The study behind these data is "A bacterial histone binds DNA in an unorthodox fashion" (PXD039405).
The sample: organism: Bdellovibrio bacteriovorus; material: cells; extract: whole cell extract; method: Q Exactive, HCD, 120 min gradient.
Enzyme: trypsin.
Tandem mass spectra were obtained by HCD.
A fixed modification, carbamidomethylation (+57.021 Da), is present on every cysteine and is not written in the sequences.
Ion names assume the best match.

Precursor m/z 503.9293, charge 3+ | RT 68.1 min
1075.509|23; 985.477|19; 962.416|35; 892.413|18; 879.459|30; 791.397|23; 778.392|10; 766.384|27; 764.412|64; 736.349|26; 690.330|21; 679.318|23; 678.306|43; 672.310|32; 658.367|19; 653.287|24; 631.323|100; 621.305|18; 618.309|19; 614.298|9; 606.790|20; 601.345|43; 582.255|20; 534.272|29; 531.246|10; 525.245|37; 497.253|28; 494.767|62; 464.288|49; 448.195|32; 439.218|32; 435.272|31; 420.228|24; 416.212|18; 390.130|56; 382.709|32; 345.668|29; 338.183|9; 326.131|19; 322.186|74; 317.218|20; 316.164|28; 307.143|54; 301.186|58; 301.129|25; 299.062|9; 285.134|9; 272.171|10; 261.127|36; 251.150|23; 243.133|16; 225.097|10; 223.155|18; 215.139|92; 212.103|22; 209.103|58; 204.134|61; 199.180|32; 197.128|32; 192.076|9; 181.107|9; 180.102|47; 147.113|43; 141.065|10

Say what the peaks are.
[(147.113, "y1"), (199.180, "a2"), (307.143, "y2"), (316.164, "y5 2+"), (322.186, "LAH internal"), (338.183, "HIS internal"), (420.228, "y3"), (435.272, "b4"), (534.272, "y4"), (606.790, "y10 2+"), (614.298, "y5-NH3"), (631.323, "y5"), (690.330, "y12-NH3 2+"), (879.459, "b8"), (962.416, "y8"), (1075.509, "y9")]

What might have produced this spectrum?
ILAHISEDPNLCK [almost certain]
Looks chimeric with: ADSHLGHLFDDGPK, 3+, precursor 503.58. Ions: y3 301.186, y4 416.212, y6 678.306, y7 791.397, y9 985.477